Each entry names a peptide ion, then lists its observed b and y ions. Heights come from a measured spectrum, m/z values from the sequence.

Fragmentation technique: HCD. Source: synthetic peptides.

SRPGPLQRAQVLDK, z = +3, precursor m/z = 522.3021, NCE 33
<pre>
mass 147.113; ab 348; ion y1
mass 244.140; ab 140; ion b2
mass 248.137; ab 40; ion b5(2+)
mass 262.140; ab 310; ion y2
mass 304.679; ab 31; ion b6(2+)
mass 368.709; ab 13; ion b7(2+)
mass 375.224; ab 77; ion y3
mass 398.215; ab 65; ion b4
mass 415.248; ab 3; ion y7(2+)
mass 446.759; ab 45; ion b8(2+)
mass 479.277; ab 5; ion y8(2+)
mass 482.278; ab 53; ion b9(2+)
mass 495.267; ab 5; ion b5
mass 546.307; ab 369; ion b10(2+)
mass 584.346; ab 30; ion y10(2+)
mass 595.841; ab 437; ion b11(2+)
mass 602.351; ab 9; ion y5
mass 608.352; ab 28; ion b6
mass 612.857; ab 31; ion y11(2+)
mass 652.383; ab 453; ion b12(2+)
mass 661.383; ab 256; ion y12(2+)
mass 673.388; ab 21; ion y6
mass 709.897; ab 999; ion b13(2+)
mass 736.410; ab 6; ion b7
mass 829.489; ab 5; ion y7
mass 957.548; ab 4; ion y8
</pre>

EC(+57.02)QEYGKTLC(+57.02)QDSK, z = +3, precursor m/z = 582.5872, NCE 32
<pre>
mass 147.113; ab 193; ion y1
mass 234.145; ab 999; ion y2
mass 290.081; ab 188; ion b2
mass 349.172; ab 200; ion y3
mass 418.139; ab 70; ion b3
mass 426.200; ab 16; ion y7(2+)
mass 477.230; ab 170; ion y4
mass 490.247; ab 196; ion y8(2+)
mass 518.758; ab 657; ion y9(2+)
mass 547.182; ab 36; ion b4
mass 600.290; ab 872; ion y10(2+)
mass 637.261; ab 797; ion y5
mass 664.811; ab 477; ion y11(2+)
mass 728.840; ab 265; ion y12(2+)
mass 750.345; ab 437; ion y6
mass 808.856; ab 117; ion y13(2+)
mass 851.393; ab 780; ion y7
mass 979.488; ab 72; ion y8
mass 1036.509; ab 199; ion y9
mass 1199.573; ab 105; ion y10
mass 1328.615; ab 17; ion y11
</pre>

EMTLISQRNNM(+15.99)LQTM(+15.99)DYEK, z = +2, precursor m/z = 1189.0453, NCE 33
<pre>
mass 147.113; ab 165; ion y1
mass 261.090; ab 78; ion b2
mass 276.155; ab 311; ion y2
mass 362.138; ab 293; ion b3
mass 439.219; ab 999; ion y3
mass 475.222; ab 297; ion b4
mass 554.246; ab 497; ion y4
mass 701.281; ab 135; ion y5
mass 802.329; ab 482; ion y6
mass 895.396; ab 87; ion y14(2+)
mass 959.498; ab 116; ion b8
mass 1447.703; ab 106; ion b12
</pre>

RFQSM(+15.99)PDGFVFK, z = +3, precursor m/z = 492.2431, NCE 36
<pre>
mass 147.113; ab 585; ion y1
mass 197.128; ab 25; ion y3(2+)
mass 216.621; ab 110; ion b3(2+)
mass 260.137; ab 17; ion b4(2+)
mass 294.181; ab 565; ion y2
mass 304.177; ab 633; ion b2
mass 393.250; ab 233; ion y3
mass 405.213; ab 101; ion y7(2+)
mass 432.235; ab 675; ion b3
mass 519.267; ab 999; ion b4
mass 540.318; ab 23; ion y4
mass 597.340; ab 354; ion y5
mass 666.303; ab 254; ion b5
mass 712.366; ab 223; ion y6
mass 809.419; ab 600; ion y7
</pre>

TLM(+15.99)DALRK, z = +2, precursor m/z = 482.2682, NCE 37
<pre>
mass 147.113; ab 90; ion y1
mass 215.139; ab 468; ion b2
mass 244.171; ab 41; ion y4(2+)
mass 301.685; ab 31; ion y5(2+)
mass 303.214; ab 127; ion y2
mass 362.174; ab 29; ion b3
mass 375.202; ab 315; ion y6(2+)
mass 416.298; ab 193; ion y3
mass 431.744; ab 191; ion y7(2+)
mass 477.201; ab 13; ion b4
mass 487.335; ab 965; ion y4
mass 548.238; ab 11; ion b5
mass 602.362; ab 999; ion y5
mass 749.397; ab 791; ion y6
mass 817.424; ab 14; ion b7
mass 862.482; ab 37; ion y7
</pre>

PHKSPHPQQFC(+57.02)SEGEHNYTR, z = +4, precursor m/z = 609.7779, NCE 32
<pre>
mass 175.119; ab 64; ion y1
mass 235.119; ab 843; ion b2
mass 342.682; ab 105; ion b6(2+)
mass 345.670; ab 201; ion y5(2+)
mass 363.214; ab 53; ion b3
mass 438.702; ab 276; ion y7(2+)
mass 450.246; ab 244; ion b4
mass 455.238; ab 65; ion b8(2+)
mass 519.267; ab 54; ion b9(2+)
mass 546.739; ab 65; ion y9(2+)
mass 553.273; ab 295; ion y4
mass 584.918; ab 999; ion y14(3+)
mass 626.754; ab 57; ion y10(2+)
mass 628.613; ab 68; ion b16(3+)
mass 630.604; ab 98; ion y15(3+)
mass 662.955; ab 184; ion y16(3+)
mass 684.358; ab 255; ion b6
mass 690.332; ab 264; ion y5
mass 691.966; ab 116; ion y17(3+)
mass 700.288; ab 149; ion y11(2+)
mass 734.664; ab 747; ion y18(3+)
mass 764.318; ab 131; ion y12(2+)
mass 780.351; ab 245; ion y19(3+)
mass 780.854; ab 85; ion b13(2+)
mass 809.365; ab 70; ion b14(2+)
mass 819.374; ab 112; ion y6
mass 828.347; ab 98; ion y13(2+)
mass 873.886; ab 86; ion b15(2+)
mass 876.396; ab 208; ion y7
mass 876.873; ab 510; ion y14(2+)
mass 945.403; ab 77; ion y15(2+)
mass 1005.438; ab 66; ion y8
mass 1252.501; ab 85; ion y10
</pre>

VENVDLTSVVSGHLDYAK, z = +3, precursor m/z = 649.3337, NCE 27
<pre>
mass 147.113; ab 81; ion y1
mass 218.150; ab 64; ion y2
mass 229.118; ab 841; ion b2
mass 343.161; ab 454; ion b3
mass 381.213; ab 107; ion y3
mass 442.230; ab 140; ion b4
mass 445.722; ab 87; ion y8(2+)
mass 495.256; ab 139; ion y9(2+)
mass 496.240; ab 66; ion y4
mass 544.790; ab 77; ion y10(2+)
mass 557.257; ab 37; ion b5
mass 588.306; ab 217; ion y11(2+)
mass 609.324; ab 67; ion y5
mass 638.830; ab 422; ion y12(2+)
mass 670.341; ab 34; ion b6
mass 695.372; ab 339; ion y13(2+)
mass 746.383; ab 57; ion y6
mass 752.886; ab 999; ion y14(2+)
mass 802.420; ab 384; ion y15(2+)
mass 803.405; ab 212; ion y7
mass 858.420; ab 53; ion b8
mass 859.441; ab 863; ion y16(2+)
mass 890.437; ab 537; ion y8
mass 923.963; ab 192; ion y17(2+)
mass 989.505; ab 838; ion y9
mass 1088.573; ab 227; ion y10
mass 1175.605; ab 322; ion y11
mass 1276.653; ab 197; ion y12
mass 1389.737; ab 38; ion y13
mass 1504.764; ab 77; ion y14
</pre>

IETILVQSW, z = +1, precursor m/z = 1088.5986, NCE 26
<pre>
mass 205.097; ab 85; ion y1
mass 243.134; ab 70; ion b2
mass 292.129; ab 120; ion y2
mass 344.182; ab 388; ion b3
mass 420.188; ab 402; ion y3
mass 457.266; ab 999; ion b4
mass 519.256; ab 239; ion y4
mass 570.350; ab 972; ion b5
mass 632.340; ab 254; ion y5
mass 669.418; ab 816; ion b6
mass 745.424; ab 55; ion y6
mass 797.477; ab 255; ion b7
mass 846.472; ab 42; ion y7
mass 884.509; ab 235; ion b8
</pre>

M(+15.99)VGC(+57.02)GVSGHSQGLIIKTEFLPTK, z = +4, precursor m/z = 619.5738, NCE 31
<pre>
mass 147.113; ab 130; ion y1
mass 247.111; ab 137; ion b2
mass 248.160; ab 32; ion y2
mass 304.133; ab 41; ion b3
mass 345.213; ab 251; ion y3
mass 418.232; ab 21; ion y7(2+)
mass 451.186; ab 12; ion b9(2+)
mass 458.297; ab 28; ion y4
mass 482.279; ab 58; ion y8(2+)
mass 538.821; ab 35; ion y9(2+)
mass 571.330; ab 36; ion y15(3+)
mass 590.337; ab 39; ion y16(3+)
mass 595.363; ab 16; ion y10(2+)
mass 605.366; ab 52; ion y5
mass 619.347; ab 999; ion y17(3+)
mass 624.310; ab 16; ion b18(3+)
mass 643.784; ab 45; ion b13(2+)
mass 652.370; ab 57; ion y18(3+)
mass 671.377; ab 139; ion y19(3+)
mass 700.326; ab 21; ion b14(2+)
mass 724.721; ab 62; ion y20(3+)
mass 734.408; ab 49; ion y6
mass 743.728; ab 450; ion y21(3+)
mass 776.751; ab 37; ion y22(3+)
mass 787.961; ab 74; ion y14(2+)
mass 835.456; ab 170; ion y7
mass 856.491; ab 36; ion y15(2+)
mass 928.517; ab 103; ion y17(2+)
mass 963.551; ab 66; ion y8
mass 1006.562; ab 47; ion y19(2+)
mass 1076.635; ab 41; ion y9
</pre>

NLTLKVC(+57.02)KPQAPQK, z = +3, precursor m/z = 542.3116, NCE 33
<pre>
mass 138.089; ab 13; ion y2(2+)
mass 147.113; ab 214; ion y1
mass 228.134; ab 324; ion b2
mass 275.171; ab 26; ion y2
mass 329.182; ab 96; ion b3
mass 334.690; ab 176; ion y6(2+)
mass 372.224; ab 280; ion y3
mass 398.737; ab 33; ion y7(2+)
mass 443.261; ab 107; ion y4
mass 478.753; ab 90; ion y8(2+)
mass 528.287; ab 187; ion y9(2+)
mass 571.320; ab 38; ion y5
mass 592.334; ab 420; ion y10(2+)
mass 648.876; ab 301; ion y11(2+)
mass 668.373; ab 465; ion y6
mass 699.400; ab 999; ion y12(2+)
mass 739.911; ab 33; ion b13(2+)
mass 755.942; ab 66; ion y13(2+)
mass 796.468; ab 51; ion y7
mass 956.498; ab 117; ion y8
mass 1055.567; ab 103; ion y9
mass 1183.662; ab 29; ion y10
</pre>

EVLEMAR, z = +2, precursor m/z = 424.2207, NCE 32
<pre>
mass 175.119; ab 257; ion y1
mass 229.118; ab 107; ion b2
mass 246.156; ab 197; ion y2
mass 310.165; ab 26; ion y5(2+)
mass 342.202; ab 9; ion b3
mass 377.197; ab 765; ion y3
mass 506.239; ab 992; ion y4
mass 619.323; ab 999; ion y5
mass 718.392; ab 34; ion y6
</pre>

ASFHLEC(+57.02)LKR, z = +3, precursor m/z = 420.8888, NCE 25
<pre>
mass 159.076; ab 124; ion b2
mass 175.119; ab 86; ion y1
mass 208.653; ab 14; ion y3(2+)
mass 288.668; ab 100; ion y4(2+)
mass 303.214; ab 67; ion y2
mass 343.169; ab 9; ion b6(2+)
mass 353.189; ab 59; ion y5(2+)
mass 409.731; ab 330; ion y6(2+)
mass 416.298; ab 69; ion y3
mass 423.184; ab 8; ion b7(2+)
mass 443.204; ab 43; ion b4
mass 478.261; ab 999; ion y7(2+)
mass 543.774; ab 6; ion b9(2+)
mass 551.795; ab 690; ion y8(2+)
mass 556.288; ab 19; ion b5
mass 576.329; ab 102; ion y4
mass 595.311; ab 736; ion y9(2+)
mass 685.330; ab 36; ion b6
mass 705.371; ab 137; ion y5
mass 818.455; ab 197; ion y6
mass 845.361; ab 16; ion b7
mass 955.514; ab 16; ion y7
</pre>

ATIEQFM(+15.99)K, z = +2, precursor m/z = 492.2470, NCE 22
<pre>
mass 147.113; ab 121; ion y1
mass 173.092; ab 572; ion b2
mass 286.176; ab 42; ion b3
mass 294.148; ab 69; ion y2
mass 349.663; ab 10; ion y5(2+)
mass 406.205; ab 931; ion y6(2+)
mass 415.219; ab 90; ion b4
mass 441.217; ab 163; ion y3
mass 456.728; ab 279; ion y7(2+)
mass 543.277; ab 32; ion b5
mass 569.275; ab 350; ion y4
mass 690.346; ab 22; ion b6
mass 698.318; ab 977; ion y5
mass 811.402; ab 999; ion y6
mass 837.381; ab 48; ion b7
mass 912.450; ab 58; ion y7
</pre>